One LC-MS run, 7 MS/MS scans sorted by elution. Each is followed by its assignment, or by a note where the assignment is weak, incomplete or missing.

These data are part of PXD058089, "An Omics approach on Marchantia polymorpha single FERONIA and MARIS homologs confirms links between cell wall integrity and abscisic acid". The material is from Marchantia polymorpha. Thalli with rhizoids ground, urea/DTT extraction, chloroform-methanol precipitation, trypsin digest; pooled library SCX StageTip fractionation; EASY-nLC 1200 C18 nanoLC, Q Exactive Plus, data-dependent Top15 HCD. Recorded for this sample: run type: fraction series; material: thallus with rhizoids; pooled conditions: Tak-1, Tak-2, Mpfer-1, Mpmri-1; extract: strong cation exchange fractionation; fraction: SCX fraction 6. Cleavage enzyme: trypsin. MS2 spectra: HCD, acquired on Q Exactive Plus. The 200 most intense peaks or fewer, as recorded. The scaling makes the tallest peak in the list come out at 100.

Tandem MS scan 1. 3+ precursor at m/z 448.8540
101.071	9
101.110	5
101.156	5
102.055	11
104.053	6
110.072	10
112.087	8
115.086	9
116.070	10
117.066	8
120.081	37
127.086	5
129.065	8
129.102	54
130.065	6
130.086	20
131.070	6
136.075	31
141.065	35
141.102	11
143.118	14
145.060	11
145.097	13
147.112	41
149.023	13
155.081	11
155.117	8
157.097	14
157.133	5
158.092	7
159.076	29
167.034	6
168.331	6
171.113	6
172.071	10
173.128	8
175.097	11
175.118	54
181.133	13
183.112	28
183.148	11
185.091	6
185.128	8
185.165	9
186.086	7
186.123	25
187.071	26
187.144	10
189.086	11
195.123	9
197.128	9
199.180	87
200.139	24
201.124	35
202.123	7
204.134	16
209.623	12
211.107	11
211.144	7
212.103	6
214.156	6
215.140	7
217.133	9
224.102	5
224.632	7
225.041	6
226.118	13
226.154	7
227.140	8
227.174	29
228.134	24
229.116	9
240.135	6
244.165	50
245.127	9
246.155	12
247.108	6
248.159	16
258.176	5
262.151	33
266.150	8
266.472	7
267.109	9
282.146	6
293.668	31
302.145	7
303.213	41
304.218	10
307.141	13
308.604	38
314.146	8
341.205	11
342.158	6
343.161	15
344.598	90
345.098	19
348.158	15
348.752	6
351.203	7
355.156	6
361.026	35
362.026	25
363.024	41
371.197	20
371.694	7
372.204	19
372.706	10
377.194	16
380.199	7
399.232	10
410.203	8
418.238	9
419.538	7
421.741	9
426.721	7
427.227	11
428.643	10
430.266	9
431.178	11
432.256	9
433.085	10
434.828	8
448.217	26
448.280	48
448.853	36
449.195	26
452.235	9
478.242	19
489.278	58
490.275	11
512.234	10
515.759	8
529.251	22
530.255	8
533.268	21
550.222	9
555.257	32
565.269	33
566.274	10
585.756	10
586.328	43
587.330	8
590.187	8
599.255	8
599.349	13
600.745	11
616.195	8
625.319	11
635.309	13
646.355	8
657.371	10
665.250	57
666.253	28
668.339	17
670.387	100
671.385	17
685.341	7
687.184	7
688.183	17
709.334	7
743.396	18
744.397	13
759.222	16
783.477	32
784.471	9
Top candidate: SGGGFEDAPGGISR plus a calcium ion in place of two protons (+37.947 Da), site not determined 90%
Labelled peaks: [(112.087, "imm R-NH3"), (117.066, "a_2"), (120.081, "imm F"), (145.060, "b_2"), (158.092, "y_1-NH3"), (175.118, "y_1"), (245.127, "y_2-NH3"), (262.151, "y_2"), (293.668, "y_6++"), (432.256, "y_4"), (448.853, "parent+++"), (489.278, "y_5"), (586.328, "y_6"), (587.330, "y_6 isotope"), (600.745, "y_12++"), (657.371, "y_7"), (688.183, "b_7"), (759.222, "b_8")]

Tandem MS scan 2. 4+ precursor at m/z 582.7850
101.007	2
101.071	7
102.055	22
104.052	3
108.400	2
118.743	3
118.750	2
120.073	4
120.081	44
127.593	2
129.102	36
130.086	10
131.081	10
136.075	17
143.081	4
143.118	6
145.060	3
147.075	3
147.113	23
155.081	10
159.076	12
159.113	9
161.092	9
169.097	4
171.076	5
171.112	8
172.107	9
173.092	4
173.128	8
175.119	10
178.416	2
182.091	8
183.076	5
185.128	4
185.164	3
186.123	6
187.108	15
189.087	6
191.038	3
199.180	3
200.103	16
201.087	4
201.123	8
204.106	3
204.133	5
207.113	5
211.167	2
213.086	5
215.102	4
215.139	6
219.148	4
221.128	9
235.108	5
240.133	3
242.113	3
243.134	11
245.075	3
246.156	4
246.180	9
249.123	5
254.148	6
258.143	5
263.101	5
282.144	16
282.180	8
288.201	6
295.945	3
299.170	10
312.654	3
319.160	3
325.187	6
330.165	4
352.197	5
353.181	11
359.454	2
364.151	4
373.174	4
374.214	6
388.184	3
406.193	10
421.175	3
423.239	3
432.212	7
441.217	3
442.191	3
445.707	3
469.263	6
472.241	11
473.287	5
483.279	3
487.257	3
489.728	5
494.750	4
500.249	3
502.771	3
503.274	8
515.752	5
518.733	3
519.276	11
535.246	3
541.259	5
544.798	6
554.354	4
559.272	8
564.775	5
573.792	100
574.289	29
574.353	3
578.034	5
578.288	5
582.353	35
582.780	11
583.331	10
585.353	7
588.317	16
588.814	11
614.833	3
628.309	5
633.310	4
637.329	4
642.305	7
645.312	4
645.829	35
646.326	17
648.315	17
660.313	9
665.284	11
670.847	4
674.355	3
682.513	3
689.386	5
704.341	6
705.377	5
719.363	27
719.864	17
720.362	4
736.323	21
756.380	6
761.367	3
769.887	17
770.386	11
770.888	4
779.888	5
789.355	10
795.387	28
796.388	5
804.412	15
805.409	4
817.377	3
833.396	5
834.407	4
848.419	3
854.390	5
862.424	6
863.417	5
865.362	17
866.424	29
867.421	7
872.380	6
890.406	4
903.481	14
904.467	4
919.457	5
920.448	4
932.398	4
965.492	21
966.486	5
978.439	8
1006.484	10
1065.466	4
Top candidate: KEDVSTETFDSGKVDDSQIVK via the M+1 peak 99%
Labelled peaks: [(101.071, "imm Q"), (102.055, "imm E"), (120.081, "imm F"), (129.102, "y_1-H2O"), (130.086, "y_1-NH3"), (147.113, "y_1"), (240.133, "b_2-H2O"), (246.180, "y_2"), (258.143, "b_2"), (364.151, "internal TFD"), (373.174, "b_3"), (388.184, "internal DSGK"), (445.707, "b_8++"), (472.241, "b_4"), (541.259, "b_5-H2O"), (544.798, "y_10++"), (559.272, "b_5"), (574.353, "y_5"), (578.034, "parent-H2O++++"), (578.288, "parent-NH3++++"), (588.317, "y_11++"), (588.814, "y_11++ isotope"), (642.305, "b_6-H2O"), (645.829, "y_12++"), (646.326, "y_12++ isotope"), (660.313, "b_6"), (689.386, "y_6"), (719.363, "y_13++"), (719.864, "y_13++ isotope"), (720.362, "y_13++ 2nd isotope"), (761.367, "y_14-NH3++"), (769.887, "y_14++"), (770.386, "y_14++ isotope"), (770.888, "y_14++ 2nd isotope"), (789.355, "b_7"), (804.412, "y_7"), (805.409, "y_7 isotope"), (890.406, "b_8"), (903.481, "y_8"), (919.457, "y_17-H2O++")]

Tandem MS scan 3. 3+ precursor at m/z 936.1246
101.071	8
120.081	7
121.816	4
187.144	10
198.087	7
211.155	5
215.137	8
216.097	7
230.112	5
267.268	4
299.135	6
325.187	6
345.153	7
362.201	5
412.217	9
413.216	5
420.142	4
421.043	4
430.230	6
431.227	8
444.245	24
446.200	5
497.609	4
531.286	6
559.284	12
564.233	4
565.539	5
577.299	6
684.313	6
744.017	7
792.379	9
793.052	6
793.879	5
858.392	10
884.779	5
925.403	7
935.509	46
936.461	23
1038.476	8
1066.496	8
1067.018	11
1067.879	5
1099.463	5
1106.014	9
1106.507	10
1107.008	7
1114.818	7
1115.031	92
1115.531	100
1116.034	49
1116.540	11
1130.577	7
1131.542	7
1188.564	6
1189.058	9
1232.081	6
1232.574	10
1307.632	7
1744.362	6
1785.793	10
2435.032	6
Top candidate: LTQSFPGPYGSQTHSSPYVQAQPEAK via the M+1 peak 90%
Labelled peaks: [(101.071, "imm Q"), (120.081, "imm F"), (187.144, "a_2"), (198.087, "internal QS-H2O"), (215.137, "b_2"), (216.097, "internal QS"), (230.112, "internal TQ"), (325.187, "b_3-H2O"), (412.217, "b_4-H2O"), (430.230, "b_4"), (444.245, "y_4"), (559.284, "b_5-H2O"), (577.299, "b_5"), (1066.496, "y_20++"), (1106.014, "y_21-H2O++"), (1106.507, "y_21-H2O++ isotope"), (1107.008, "y_21-H2O++ 2nd isotope"), (1115.031, "y_21++"), (1115.531, "y_21++ isotope"), (1116.034, "y_21++ 2nd isotope"), (1116.540, "y_21++ 3rd isotope"), (1130.577, "y_10"), (1188.564, "y_22++"), (1189.058, "y_22++ isotope"), (1232.081, "y_23++"), (1232.574, "y_23++ isotope")]

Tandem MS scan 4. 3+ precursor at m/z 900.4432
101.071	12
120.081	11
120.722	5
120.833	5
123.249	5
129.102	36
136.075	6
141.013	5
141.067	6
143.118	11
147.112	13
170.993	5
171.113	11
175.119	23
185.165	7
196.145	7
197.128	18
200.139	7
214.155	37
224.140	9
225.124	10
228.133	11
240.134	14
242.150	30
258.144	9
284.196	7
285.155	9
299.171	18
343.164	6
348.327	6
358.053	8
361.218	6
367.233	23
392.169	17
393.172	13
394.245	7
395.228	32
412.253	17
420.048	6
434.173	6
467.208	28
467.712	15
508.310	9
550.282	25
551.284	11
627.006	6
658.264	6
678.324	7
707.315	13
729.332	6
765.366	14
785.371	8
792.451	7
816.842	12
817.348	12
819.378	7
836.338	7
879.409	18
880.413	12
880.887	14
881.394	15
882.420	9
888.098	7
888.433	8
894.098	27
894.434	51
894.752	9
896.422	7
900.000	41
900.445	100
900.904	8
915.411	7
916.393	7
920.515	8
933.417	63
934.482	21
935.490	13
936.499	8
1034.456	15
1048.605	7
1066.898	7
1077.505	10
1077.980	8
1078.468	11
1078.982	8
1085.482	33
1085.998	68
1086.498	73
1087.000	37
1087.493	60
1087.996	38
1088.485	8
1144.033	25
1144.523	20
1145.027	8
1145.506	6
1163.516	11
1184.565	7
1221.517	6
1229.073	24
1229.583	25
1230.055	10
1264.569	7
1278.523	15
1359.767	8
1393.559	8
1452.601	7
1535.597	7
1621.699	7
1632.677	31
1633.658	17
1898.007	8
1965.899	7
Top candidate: QLGLLGNLEKPAADDETPESENTEK via the M+1 peak 99%
Labelled peaks: [(101.071, "a_1"), (129.102, "y_1-H2O"), (143.118, "internal LG-CO"), (147.112, "y_1"), (171.113, "internal LG"), (200.139, "internal NL-CO"), (214.155, "a_2"), (224.140, "b_2-H2O"), (225.124, "b_2-NH3"), (228.133, "internal NL"), (240.134, "internal PAA"), (242.150, "b_2"), (258.144, "y_2-H2O"), (284.196, "internal LGL"), (285.155, "internal LGN"), (299.171, "b_3"), (394.245, "b_4-H2O"), (395.228, "b_4-NH3"), (412.253, "b_4"), (467.208, "y_8++"), (467.712, "y_8++ isotope"), (508.310, "b_5-NH3"), (658.264, "internal PESENT"), (707.315, "y_6"), (792.451, "b_8-NH3"), (816.842, "y_15++"), (817.348, "y_15++ isotope"), (880.887, "y_16++"), (881.394, "y_16++ isotope"), (894.098, "parent-H2O+++"), (894.434, "parent-NH3+++"), (915.411, "y_8-H2O"), (916.393, "y_8-NH3"), (920.515, "b_9-H2O"), (933.417, "y_8"), (1034.456, "y_9"), (1048.605, "b_10-H2O"), (1078.468, "y_20-H2O++"), (1144.033, "y_21++"), (1145.506, "y_10-H2O"), (1163.516, "y_10"), (1229.073, "y_23++"), (1229.583, "y_23++ isotope"), (1278.523, "y_11"), (1393.559, "y_12"), (1632.677, "y_15")]

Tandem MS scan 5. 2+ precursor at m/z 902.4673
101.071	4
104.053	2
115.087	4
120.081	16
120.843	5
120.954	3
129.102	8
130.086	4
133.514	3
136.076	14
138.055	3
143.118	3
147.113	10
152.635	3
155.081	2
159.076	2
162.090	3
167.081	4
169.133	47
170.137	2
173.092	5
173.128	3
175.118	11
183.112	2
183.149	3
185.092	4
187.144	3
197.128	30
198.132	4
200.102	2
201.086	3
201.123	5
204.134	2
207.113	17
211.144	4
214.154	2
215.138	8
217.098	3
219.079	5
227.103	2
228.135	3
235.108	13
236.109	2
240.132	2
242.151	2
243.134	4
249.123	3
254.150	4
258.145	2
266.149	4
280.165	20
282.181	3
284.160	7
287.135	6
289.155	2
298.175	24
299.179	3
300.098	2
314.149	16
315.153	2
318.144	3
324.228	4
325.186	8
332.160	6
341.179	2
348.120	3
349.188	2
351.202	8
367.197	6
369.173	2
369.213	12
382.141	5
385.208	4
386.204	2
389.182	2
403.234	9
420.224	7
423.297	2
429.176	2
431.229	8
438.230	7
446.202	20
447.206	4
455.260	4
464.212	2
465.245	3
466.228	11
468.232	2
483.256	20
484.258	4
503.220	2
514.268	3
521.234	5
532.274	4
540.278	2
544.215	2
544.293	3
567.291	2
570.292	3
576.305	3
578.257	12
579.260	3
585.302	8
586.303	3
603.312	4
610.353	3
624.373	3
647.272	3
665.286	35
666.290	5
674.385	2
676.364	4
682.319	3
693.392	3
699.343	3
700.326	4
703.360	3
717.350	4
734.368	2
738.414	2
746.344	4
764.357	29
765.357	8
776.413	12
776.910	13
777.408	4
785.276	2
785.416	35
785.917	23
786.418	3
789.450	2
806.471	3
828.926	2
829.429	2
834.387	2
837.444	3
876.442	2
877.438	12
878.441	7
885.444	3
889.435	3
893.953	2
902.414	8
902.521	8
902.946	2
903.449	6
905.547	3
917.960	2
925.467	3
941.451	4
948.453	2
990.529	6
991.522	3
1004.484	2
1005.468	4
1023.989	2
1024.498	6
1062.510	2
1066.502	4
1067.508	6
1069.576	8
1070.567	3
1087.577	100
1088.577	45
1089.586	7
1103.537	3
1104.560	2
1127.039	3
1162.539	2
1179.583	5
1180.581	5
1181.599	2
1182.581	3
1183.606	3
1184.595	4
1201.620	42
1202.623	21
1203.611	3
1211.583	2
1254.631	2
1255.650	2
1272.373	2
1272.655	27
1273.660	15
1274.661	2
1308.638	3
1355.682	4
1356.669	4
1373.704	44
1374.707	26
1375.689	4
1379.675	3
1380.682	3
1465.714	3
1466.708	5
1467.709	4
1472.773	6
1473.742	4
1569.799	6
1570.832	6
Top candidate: FSPVTANPLIVSGGW[Oxidation]DK 70%
Labelled peaks: [(120.081, "imm F"), (129.102, "y_1-H2O"), (130.086, "y_1-NH3"), (147.113, "y_1"), (155.081, "internal TA-H2O"), (167.081, "internal SP-H2O"), (169.133, "internal PV-CO"), (170.137, "internal PV-CO isotope"), (173.092, "internal TA"), (173.128, "internal VT-CO"), (183.112, "internal VT-H2O"), (183.149, "internal PL-CO"), (185.092, "internal SP"), (197.128, "internal PV"), (198.132, "internal PV isotope"), (201.123, "internal VT"), (207.113, "a_2"), (211.144, "internal PL"), (217.098, "b_2-H2O"), (235.108, "b_2"), (236.109, "b_2 isotope"), (266.149, "internal SPV-H2O"), (280.165, "internal PVT-H2O"), (284.160, "internal SPV"), (287.135, "internal TAN"), (298.175, "internal PVT"), (299.179, "internal PVT isotope"), (314.149, "b_3-H2O"), (315.153, "b_3-H2O isotope"), (324.228, "internal PLI"), (325.186, "internal NPL"), (332.160, "b_3"), (369.213, "internal PVTA"), (385.208, "internal SPVT"), (386.204, "internal VTAN"), (403.234, "a_4"), (423.297, "internal PLIV"), (431.229, "b_4"), (446.202, "y_3-H2O"), (447.206, "y_3-H2O isotope"), (464.212, "y_3"), (483.256, "internal PVTAN"), (484.258, "internal PVTAN isotope"), (503.220, "y_4-H2O"), (514.268, "b_5-H2O"), (521.234, "y_4"), (532.274, "b_5"), (544.293, "y_10++"), (578.257, "y_5"), (579.260, "y_5 isotope"), (585.302, "b_6-H2O"), (586.303, "b_6-H2O isotope"), (603.312, "b_6"), (647.272, "y_6-H2O"), (665.286, "y_6"), (666.290, "y_6 isotope"), (699.343, "b_7-H2O"), (700.326, "b_7-NH3"), (717.350, "b_7"), (746.344, "y_7-H2O"), (764.357, "y_7"), (765.357, "y_7 isotope"), (776.413, "y_15-H2O++"), (776.910, "y_15-H2O++ isotope"), (777.408, "y_15-H2O++ 2nd isotope"), (785.416, "y_15++"), (785.917, "y_15++ isotope"), (786.418, "y_15++ 2nd isotope"), (828.926, "y_16++"), (829.429, "y_16++ isotope"), (877.438, "y_8"), (878.441, "y_8 isotope"), (893.953, "parent-NH3++"), (990.529, "y_9"), (1087.577, "y_10"), (1088.577, "y_10 isotope"), (1089.586, "y_10 2nd isotope"), (1183.606, "y_11-H2O"), (1184.595, "y_11-NH3"), (1201.620, "y_11"), (1202.623, "y_11 isotope"), (1272.655, "y_12"), (1273.660, "y_12 isotope"), (1274.661, "y_12 2nd isotope"), (1355.682, "y_13-H2O"), (1356.669, "y_13-NH3"), (1373.704, "y_13"), (1374.707, "y_13 isotope"), (1472.773, "y_14")]

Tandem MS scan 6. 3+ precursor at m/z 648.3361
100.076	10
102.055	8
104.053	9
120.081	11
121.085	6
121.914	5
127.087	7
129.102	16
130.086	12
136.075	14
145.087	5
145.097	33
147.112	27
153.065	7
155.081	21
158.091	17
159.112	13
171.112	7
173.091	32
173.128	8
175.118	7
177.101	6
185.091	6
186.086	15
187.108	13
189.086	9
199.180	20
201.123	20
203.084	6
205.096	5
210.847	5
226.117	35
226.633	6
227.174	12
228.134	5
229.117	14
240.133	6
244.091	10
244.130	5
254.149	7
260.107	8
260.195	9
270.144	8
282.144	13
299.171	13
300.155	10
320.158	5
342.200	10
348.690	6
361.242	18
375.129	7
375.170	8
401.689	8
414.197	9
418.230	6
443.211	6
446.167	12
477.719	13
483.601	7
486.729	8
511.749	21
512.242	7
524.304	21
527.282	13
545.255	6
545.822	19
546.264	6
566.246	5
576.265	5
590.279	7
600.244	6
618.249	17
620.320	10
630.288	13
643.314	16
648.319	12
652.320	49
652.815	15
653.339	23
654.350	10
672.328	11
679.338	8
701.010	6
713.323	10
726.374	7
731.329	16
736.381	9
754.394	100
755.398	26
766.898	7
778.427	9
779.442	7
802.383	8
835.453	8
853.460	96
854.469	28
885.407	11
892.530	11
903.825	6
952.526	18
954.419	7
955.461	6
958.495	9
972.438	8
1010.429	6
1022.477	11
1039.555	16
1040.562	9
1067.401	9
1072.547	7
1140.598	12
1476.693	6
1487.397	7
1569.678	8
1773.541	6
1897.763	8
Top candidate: ATAMQDLATSVVTEYTLK via the M+1 peak 99%
Labelled peaks: [(102.055, "imm E"), (104.053, "imm M"), (129.102, "y_1-H2O"), (130.086, "y_1-NH3"), (136.075, "imm Y"), (145.097, "a_2"), (147.112, "y_1"), (155.081, "b_2-H2O"), (159.112, "internal SV-CO"), (173.091, "b_2"), (173.128, "internal VT-CO"), (187.108, "internal SV"), (189.086, "internal TS"), (201.123, "internal VT"), (203.084, "internal AM"), (226.117, "b_3-H2O"), (229.117, "internal DL"), (244.091, "internal QD"), (244.130, "b_3"), (254.149, "y_4-NH3++"), (260.107, "internal MQ"), (260.195, "y_2"), (300.155, "internal DLA"), (361.242, "y_3"), (375.129, "internal MQD"), (375.170, "b_4"), (418.230, "y_7-H2O++"), (446.167, "internal AMQD"), (524.304, "y_4"), (600.244, "b_6-H2O"), (618.249, "b_6"), (653.339, "y_5"), (713.323, "b_7-H2O"), (731.329, "b_7"), (736.381, "y_6-H2O"), (754.394, "y_6"), (755.398, "y_6 isotope"), (802.383, "b_8"), (835.453, "y_7-H2O"), (853.460, "y_7"), (854.469, "y_7 isotope"), (885.407, "b_9-H2O"), (952.526, "y_8"), (972.438, "b_10-H2O"), (1039.555, "y_9"), (1040.562, "y_9 isotope"), (1140.598, "y_10")]

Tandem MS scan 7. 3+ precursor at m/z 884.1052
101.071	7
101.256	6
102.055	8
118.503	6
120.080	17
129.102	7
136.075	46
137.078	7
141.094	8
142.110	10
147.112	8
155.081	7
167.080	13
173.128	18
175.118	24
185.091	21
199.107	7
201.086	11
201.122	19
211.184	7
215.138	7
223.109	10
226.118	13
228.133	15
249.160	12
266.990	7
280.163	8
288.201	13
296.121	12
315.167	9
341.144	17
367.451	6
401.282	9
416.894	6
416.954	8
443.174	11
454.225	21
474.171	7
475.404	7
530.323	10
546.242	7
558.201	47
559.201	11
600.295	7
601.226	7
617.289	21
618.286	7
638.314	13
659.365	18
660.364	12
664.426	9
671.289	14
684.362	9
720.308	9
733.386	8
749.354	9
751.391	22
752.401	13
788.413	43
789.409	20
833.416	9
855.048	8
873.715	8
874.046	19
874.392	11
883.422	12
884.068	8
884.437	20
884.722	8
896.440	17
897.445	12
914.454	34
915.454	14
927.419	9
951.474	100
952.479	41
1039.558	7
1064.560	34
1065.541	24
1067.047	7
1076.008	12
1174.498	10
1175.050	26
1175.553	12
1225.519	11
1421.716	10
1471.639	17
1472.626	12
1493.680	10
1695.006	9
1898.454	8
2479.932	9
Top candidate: PSIPQDLYPSEEDLLYEEEILR via the M+2 peak 99%
Labelled peaks: [(101.071, "imm Q"), (102.055, "imm E"), (136.075, "imm Y"), (137.078, "imm Y isotope"), (167.080, "b_2-H2O"), (173.128, "internal SI-CO"), (175.118, "y_1"), (185.091, "b_2"), (201.122, "internal SI"), (226.118, "internal PQ"), (280.163, "b_3-H2O"), (288.201, "y_2"), (341.144, "internal PQD"), (401.282, "y_3"), (443.174, "internal PSEE"), (454.225, "internal IPQD"), (530.323, "y_4"), (558.201, "internal PSEED"), (559.201, "internal PSEED isotope"), (617.289, "internal PQDLY"), (638.314, "b_6"), (659.365, "y_5"), (660.364, "y_5 isotope"), (671.289, "internal PSEEDL"), (733.386, "b_7-H2O"), (751.391, "b_7"), (752.401, "b_7 isotope"), (788.413, "y_6"), (789.409, "y_6 isotope"), (896.440, "b_8-H2O"), (897.445, "b_8-H2O isotope"), (914.454, "b_8"), (915.454, "b_8 isotope"), (951.474, "y_7"), (952.479, "y_7 isotope"), (1064.560, "y_8"), (1421.716, "y_11"), (1471.639, "b_13")]